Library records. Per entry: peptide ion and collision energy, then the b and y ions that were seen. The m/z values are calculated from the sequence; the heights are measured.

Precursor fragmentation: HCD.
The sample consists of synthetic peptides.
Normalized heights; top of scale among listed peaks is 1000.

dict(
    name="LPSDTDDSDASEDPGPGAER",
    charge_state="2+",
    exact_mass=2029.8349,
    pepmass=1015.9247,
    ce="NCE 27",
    mass_to_charge=[211.144, 413.203, 529.273, 629.278, 683.347, 744.305, 798.374, 927.417, 946.364, 959.383, 1014.449, 1017.401, 1085.486, 1233.475, 1287.545, 1348.502, 1517.599, 1618.646, 1820.705],
    relInt=[57, 57, 57, 57, 1000, 86, 86, 57, 57, 200, 86, 29, 86, 57, 86, 371, 29, 29, 57],
    ion=["b2", "b4", "y5", "b6", "y7", "b7", "y8", "y9", "b9", "y19^2", "y10", "b10", "y11", "b12", "y13", "b13", "y15", "y16", "y18"]
)

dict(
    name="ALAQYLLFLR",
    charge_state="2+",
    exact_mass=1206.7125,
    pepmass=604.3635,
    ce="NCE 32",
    mass_to_charge=[175.119, 185.128, 256.166, 288.203, 384.224, 435.271, 476.784, 547.287, 548.355, 660.372, 661.440, 824.503, 952.561, 1023.599],
    relInt=[140, 640, 130, 100, 60, 310, 10, 40, 410, 20, 510, 1000, 450, 710],
    ion=["y1", "b2", "b3", "y2", "b4", "y3", "y7^2", "b5", "y4", "b6", "y5", "y6", "y7", "y8"]
)

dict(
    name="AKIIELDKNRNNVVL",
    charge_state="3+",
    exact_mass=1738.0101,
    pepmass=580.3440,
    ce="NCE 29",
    mass_to_charge=[132.102, 200.139, 231.170, 313.223, 392.234, 426.307, 478.785, 513.303, 536.299, 555.350, 592.841, 657.362, 668.434, 705.397, 713.904, 754.931, 770.446, 783.461, 804.465, 828.469, 834.494, 956.564, 1071.591, 1184.675, 1313.717],
    relInt=[260, 510, 250, 230, 20, 70, 40, 20, 20, 90, 60, 120, 50, 590, 360, 1000, 640, 70, 280, 60, 20, 30, 40, 30, 30],
    ion=["y1", "b2", "y2", "b3", "b7^2", "b4", "y8^2", "b9^2", "y9^2", "b5", "y10^2", "y11^2", "b6", "b12^2", "y12^2", "b13^2", "y13^2", "b7", "b14^2", "y7", "y14^2", "y8", "y9", "y10", "y11"]
)

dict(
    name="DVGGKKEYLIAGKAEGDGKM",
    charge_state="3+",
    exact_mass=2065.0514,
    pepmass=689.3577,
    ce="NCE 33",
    mass_to_charge=[150.058, 215.103, 254.115, 272.124, 278.153, 329.146, 335.175, 418.203, 439.224, 446.713, 450.202, 457.241, 482.232, 495.766, 507.223, 552.308, 585.336, 587.827, 595.316, 616.338, 636.266, 676.848, 680.385, 707.303, 714.378, 715.904, 780.425, 805.416, 808.936, 835.398, 866.449, 869.464, 877.441, 892.419, 894.960, 926.485, 959.007, 963.456, 990.525, 1076.541, 1103.609, 1174.647, 1189.625],
    relInt=[274, 667, 78, 98, 177, 78, 569, 78, 39, 196, 59, 177, 274, 98, 255, 137, 118, 59, 59, 39, 216, 39, 196, 647, 157, 235, 177, 157, 118, 137, 451, 39, 255, 765, 314, 412, 137, 1000, 510, 314, 274, 157, 59],
    ion=["y1", "b2", "y5^2", "b3", "y2", "b4", "y3", "y8^2", "b8^2", "y9^2", "y4", "b5", "y10^2", "b9^2", "y5", "b10^2", "b6", "b11^2", "y12^2", "b12^2", "y6", "y13^2", "b13^2", "y7", "b7", "b14^2", "b15^2", "y15^2", "b16^2", "y8", "b17^2", "y16^2", "b8", "y9", "b18^2", "y18^2", "b19^2", "y10", "b9", "y11", "b10", "b11", "y12"]
)

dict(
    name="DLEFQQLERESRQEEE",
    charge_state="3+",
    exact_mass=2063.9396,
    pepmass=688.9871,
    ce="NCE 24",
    mass_to_charge=[148.060, 229.118, 277.103, 358.161, 505.229, 531.744, 596.265, 652.807, 716.837, 761.346, 777.337, 780.866, 830.408, 854.400, 894.929, 918.922, 959.451],
    relInt=[130, 370, 10, 190, 40, 40, 50, 100, 160, 10, 20, 340, 20, 840, 60, 1000, 90],
    ion=["y1", "b2", "y2", "b3", "b4", "y8^2", "y9^2", "y10^2", "y11^2", "b6", "y6", "y12^2", "b13^2", "y13^2", "b14^2", "y14^2", "b15^2"]
)

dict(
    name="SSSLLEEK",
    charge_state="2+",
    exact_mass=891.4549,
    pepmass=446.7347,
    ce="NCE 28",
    mass_to_charge=[147.113, 175.071, 262.103, 276.155, 316.187, 359.703, 375.187, 405.198, 518.282, 631.366, 718.398, 805.430],
    relInt=[70, 380, 50, 190, 10, 30, 30, 150, 540, 300, 1000, 180],
    ion=["y1", "b2", "b3", "y2", "y5^2", "y6^2", "b4", "y3", "y4", "y5", "y6", "y7"]
)

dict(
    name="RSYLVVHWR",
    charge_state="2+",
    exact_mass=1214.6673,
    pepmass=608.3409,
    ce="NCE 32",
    mass_to_charge=[175.119, 244.140, 361.198, 407.204, 428.245, 486.774, 498.257, 521.285, 530.290, 597.326, 619.356, 696.394, 718.425, 809.478, 855.484, 972.541, 1041.563, 1059.573],
    relInt=[1000, 70, 160, 40, 380, 50, 150, 200, 100, 140, 150, 220, 530, 190, 620, 270, 290, 650],
    ion=["y1", "b2", "y2", "b3", "b7^2", "y7^2", "y3", "b8^2", "y8^2", "y4", "b5", "y5", "b6", "y6", "b7", "y7", "b8", "y8"]
)

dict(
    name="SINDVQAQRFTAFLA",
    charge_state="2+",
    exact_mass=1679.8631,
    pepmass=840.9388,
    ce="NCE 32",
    mass_to_charge=[201.123, 203.139, 315.166, 350.207, 430.193, 506.762, 529.262, 580.296, 630.820, 666.339, 728.357, 825.462, 953.520, 1012.517, 1024.557, 1152.616, 1159.585, 1251.684, 1260.633, 1331.670, 1366.711, 1478.739, 1480.754],
    relInt=[640, 560, 240, 80, 820, 90, 220, 50, 140, 240, 90, 280, 320, 240, 700, 1000, 90, 260, 260, 520, 200, 440, 220],
    ion=["b2", "y2", "b3", "y3", "b4", "b9^2", "b5", "b10^2", "b11^2", "b12^2", "b7", "y7", "y8", "b9", "y9", "y10", "b10", "y11", "b11", "b12", "y12", "b13", "y13"]
)

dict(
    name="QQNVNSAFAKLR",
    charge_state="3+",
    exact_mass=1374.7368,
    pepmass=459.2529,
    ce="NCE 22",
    mass_to_charge=[175.119, 244.171, 257.124, 288.203, 317.705, 353.224, 396.740, 416.298, 453.761, 487.335, 503.296, 560.317, 624.346, 634.404, 671.311, 705.441, 792.473, 906.516],
    relInt=[23, 23, 35, 23, 81, 47, 163, 47, 1000, 93, 198, 593, 35, 140, 12, 23, 23, 23],
    ion=["y1", "y4^2", "b2", "y2", "y5^2", "y6^2", "y7^2", "y3", "y8^2", "y4", "y9^2", "y10^2", "y11^2", "y5", "b6", "y6", "y7", "y8"]
)